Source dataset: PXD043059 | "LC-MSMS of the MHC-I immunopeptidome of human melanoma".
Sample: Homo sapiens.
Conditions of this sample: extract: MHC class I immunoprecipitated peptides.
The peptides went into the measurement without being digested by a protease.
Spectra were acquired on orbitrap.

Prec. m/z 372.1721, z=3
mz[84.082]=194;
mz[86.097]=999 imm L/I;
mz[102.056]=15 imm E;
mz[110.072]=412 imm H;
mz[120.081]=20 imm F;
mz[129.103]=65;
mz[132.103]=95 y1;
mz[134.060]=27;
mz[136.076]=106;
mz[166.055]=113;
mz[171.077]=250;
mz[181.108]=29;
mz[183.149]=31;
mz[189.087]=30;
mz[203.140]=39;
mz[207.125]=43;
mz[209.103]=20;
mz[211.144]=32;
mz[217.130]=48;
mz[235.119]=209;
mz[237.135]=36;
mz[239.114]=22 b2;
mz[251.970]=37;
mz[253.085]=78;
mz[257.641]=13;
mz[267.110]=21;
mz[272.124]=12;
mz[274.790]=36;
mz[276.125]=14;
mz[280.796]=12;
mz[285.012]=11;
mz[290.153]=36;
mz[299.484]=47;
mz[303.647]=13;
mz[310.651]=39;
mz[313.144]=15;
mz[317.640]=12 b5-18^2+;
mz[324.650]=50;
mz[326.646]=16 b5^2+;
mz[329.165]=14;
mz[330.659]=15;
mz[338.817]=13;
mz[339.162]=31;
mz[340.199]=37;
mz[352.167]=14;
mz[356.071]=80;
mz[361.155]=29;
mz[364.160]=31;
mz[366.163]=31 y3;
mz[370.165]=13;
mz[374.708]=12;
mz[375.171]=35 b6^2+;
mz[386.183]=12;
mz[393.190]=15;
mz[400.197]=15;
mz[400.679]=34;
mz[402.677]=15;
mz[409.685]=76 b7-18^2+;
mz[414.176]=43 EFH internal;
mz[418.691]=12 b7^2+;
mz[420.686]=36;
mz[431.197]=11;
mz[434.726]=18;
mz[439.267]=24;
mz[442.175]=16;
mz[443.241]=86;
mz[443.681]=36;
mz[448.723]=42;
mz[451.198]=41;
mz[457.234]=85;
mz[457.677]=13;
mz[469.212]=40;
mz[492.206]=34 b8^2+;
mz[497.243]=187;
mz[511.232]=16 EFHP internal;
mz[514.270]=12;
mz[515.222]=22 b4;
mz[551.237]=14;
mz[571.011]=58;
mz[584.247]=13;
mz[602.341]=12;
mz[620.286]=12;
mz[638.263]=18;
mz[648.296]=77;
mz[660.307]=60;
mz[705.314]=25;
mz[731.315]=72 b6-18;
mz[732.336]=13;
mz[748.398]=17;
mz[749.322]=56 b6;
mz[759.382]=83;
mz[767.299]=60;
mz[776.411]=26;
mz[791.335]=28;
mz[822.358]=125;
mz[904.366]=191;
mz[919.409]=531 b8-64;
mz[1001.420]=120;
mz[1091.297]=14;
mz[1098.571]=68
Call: HTEFHPSM(ox)I (55%); IPHEFHTSM(ox) (25%)
Neutral mass: 1113.494 Da
Further peaks fit a co-eluting peptide: KRNDYVHAL, charge 3, m/z 372.54; its peaks: y2 203.140, y3 340.199, y4 439.267, b4 514.270, b6 776.411